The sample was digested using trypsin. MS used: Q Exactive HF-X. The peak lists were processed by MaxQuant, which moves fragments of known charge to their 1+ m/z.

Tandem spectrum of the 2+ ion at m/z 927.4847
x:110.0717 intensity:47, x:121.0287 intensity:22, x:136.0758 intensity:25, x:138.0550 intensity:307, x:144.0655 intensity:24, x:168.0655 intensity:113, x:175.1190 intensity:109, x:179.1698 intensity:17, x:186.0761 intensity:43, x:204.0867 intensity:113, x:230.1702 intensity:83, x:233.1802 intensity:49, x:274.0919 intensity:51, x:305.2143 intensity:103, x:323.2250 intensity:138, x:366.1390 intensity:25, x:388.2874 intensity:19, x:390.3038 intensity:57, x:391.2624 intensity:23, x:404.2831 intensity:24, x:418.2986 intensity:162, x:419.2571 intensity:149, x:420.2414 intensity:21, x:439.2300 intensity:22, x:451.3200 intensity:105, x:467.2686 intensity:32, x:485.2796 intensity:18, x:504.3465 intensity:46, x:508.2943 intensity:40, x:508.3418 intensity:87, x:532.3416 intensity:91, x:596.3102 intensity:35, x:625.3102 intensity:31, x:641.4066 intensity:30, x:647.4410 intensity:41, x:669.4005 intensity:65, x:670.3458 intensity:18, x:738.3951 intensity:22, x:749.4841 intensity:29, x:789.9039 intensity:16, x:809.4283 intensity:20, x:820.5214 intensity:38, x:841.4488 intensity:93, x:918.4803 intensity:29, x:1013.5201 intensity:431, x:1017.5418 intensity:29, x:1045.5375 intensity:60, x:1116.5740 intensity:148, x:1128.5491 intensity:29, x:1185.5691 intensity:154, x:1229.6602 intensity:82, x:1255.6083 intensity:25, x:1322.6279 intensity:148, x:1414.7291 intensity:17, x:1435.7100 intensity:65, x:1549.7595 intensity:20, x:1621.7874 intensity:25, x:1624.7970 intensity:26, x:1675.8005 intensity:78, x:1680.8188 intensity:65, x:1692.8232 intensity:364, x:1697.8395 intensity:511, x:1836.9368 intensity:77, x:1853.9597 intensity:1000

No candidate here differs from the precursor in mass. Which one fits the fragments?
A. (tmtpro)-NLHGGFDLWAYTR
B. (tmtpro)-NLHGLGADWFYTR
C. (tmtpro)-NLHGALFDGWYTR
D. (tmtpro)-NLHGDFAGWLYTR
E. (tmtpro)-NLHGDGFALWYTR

Result: E, (tmtpro)-NLHGDGFALWYTR. Matched b and y ions by option: 12 for A, 10 for B, 12 for C, 14 for D and 18 for E.

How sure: 0.99
Labelled peaks:
110.0717 H immonium
136.0758 Y immonium
175.1190 y1
305.2143 intact tag
391.2624 a1
419.2571 b1
439.2300 y3
504.3465 a2
532.3416 b2
625.3102 y4
641.4066 a3
669.4005 b3
738.3951 y5
789.9039 b11++
809.4283 y6
841.4488 b5
918.4803 precursor-H2O++
1013.5201 y8
1017.5418 a7
1045.5375 b7
1116.5740 b8
1128.5491 y9
1185.5691 y10
1229.6602 b9
1322.6279 y11
1435.7100 y12
1853.9597 precursor